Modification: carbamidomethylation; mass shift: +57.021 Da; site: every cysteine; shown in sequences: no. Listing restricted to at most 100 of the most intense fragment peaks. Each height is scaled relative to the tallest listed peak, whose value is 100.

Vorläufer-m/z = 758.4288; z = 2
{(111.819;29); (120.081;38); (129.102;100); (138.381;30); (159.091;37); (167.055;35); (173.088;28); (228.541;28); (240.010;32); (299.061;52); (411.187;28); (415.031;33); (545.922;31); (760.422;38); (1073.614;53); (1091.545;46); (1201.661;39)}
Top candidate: KWQSLIEANVTVK [probable, 90%]
PTMs: none
Molecular formula: C69H114N18O20
Calculated monoisotopic mass: 1514.8457 Da
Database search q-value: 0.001
Source protein: Small ribosomal subunit protein eS1 (RPS1, A0A1L9UAU6)
Location: 116-128
Order not fixed by the main ion series: K1-W2, S4-I6, E7-K13
Marked peaks: {"129.102": "y1-H2O", "159.091": "W immonium", "760.422": "y7", "1073.614": "y10", "1201.661": "y11"}

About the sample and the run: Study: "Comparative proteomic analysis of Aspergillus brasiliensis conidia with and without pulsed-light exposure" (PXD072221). This sample is of Aspergillus brasiliensis CBS 101740 origin. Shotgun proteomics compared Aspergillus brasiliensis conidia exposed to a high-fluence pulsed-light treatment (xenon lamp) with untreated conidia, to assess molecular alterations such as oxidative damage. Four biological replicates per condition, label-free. Sample conditions: strain: CBS 101740; material: conidia; treatment: pulsed light; dose: 1.24 J/cm2. Digestion was done with trypsin. What were the spectra measured on? Q Exactive HF.